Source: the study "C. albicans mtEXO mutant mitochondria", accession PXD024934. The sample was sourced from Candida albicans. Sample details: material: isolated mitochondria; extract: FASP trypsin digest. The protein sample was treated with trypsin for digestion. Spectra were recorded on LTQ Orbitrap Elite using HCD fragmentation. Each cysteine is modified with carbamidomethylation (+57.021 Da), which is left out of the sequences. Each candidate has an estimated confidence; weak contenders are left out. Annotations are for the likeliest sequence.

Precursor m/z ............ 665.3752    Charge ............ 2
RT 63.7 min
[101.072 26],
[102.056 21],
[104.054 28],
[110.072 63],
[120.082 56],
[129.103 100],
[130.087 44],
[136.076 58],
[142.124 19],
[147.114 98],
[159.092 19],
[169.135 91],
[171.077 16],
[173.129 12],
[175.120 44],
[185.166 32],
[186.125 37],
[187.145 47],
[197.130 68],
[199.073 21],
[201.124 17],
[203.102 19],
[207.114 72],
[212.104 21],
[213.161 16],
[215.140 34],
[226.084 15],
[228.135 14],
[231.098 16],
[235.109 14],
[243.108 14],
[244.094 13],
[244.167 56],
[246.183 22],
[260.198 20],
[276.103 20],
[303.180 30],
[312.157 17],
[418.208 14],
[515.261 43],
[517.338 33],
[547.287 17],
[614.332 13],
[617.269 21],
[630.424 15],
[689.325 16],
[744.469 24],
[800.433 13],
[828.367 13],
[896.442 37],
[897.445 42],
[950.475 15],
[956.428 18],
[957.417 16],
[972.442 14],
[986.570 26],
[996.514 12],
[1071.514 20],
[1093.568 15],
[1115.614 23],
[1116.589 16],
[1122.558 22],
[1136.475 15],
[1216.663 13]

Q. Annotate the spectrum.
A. y1 +K (147.114) | y2 +V (246.183) | y5 +GTL (517.338) | y6 +L (630.424) | y7 +N (744.469) | y9 +NQ (986.570) | y10 +E (1115.614) | y11 +T (1216.663) | b2 +IT (215.140) | y1-H2O (129.103) | y1-NH3 (130.087) | b2-H2O (197.130) | a2 (187.145) | Imm-Q (101.072) | Imm-E (102.056)

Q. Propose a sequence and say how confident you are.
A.
1. ITENQNLGTLVK (very strong, 99%)